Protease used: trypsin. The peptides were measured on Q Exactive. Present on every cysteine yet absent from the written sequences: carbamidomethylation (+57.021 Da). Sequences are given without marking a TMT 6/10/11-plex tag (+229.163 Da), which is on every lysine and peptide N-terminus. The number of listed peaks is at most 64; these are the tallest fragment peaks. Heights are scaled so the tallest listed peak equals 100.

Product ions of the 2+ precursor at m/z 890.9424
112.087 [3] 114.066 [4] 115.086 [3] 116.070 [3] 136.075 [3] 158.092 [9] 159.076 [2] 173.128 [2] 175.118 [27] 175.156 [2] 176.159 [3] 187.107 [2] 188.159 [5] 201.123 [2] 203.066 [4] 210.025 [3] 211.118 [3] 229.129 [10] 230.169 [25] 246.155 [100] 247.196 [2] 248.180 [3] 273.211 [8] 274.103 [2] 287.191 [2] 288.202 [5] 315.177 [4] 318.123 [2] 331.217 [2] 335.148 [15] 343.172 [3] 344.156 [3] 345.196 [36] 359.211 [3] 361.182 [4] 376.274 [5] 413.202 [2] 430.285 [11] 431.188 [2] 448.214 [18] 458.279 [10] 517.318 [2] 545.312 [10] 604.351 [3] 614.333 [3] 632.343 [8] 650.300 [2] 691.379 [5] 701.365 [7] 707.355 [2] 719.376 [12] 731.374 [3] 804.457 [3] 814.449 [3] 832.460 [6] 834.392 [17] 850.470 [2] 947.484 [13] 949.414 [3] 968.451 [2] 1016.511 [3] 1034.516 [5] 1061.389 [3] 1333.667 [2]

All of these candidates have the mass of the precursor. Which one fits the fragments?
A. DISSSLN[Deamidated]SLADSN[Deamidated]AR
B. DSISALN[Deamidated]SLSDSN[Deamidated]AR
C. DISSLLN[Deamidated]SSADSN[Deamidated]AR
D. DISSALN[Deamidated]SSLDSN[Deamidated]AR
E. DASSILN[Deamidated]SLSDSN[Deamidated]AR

A, that is, DISSSLN[Deamidated]SLADSN[Deamidated]AR. Matches among the b and y ions: 15 for A, 8 for B, 9 for C, 9 for D and 6 for E.

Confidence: 99%
Identified fragments:
- 175.118: y1
- 246.155: y2
- 361.182: y3
- 448.214: y4
- 834.392: y8
- 949.414: y9
- 345.196: b1
- 458.279: b2
- 545.312: b3
- 632.343: b4
- 719.376: b5
- 832.460: b6
- 947.484: b7
- 1034.516: b8
- 1333.667: b11
- 158.092: y1-17
- 229.129: y2-17
- 343.172: y3-18
- 344.156: y3-17
- 431.188: y4-17
- 614.333: b4-18
- 701.365: b5-18
- 814.449: b6-18
- 1016.511: b8-18
- 430.285: a2
- 517.318: a3
- 604.351: a4
- 691.379: a5
- 173.128: internal IS-28
- 201.123: internal IS
- 203.066: internal N[Deamidated]S
- 274.103: internal ADS
- 112.087: immonium R-17
- 230.169: tag ion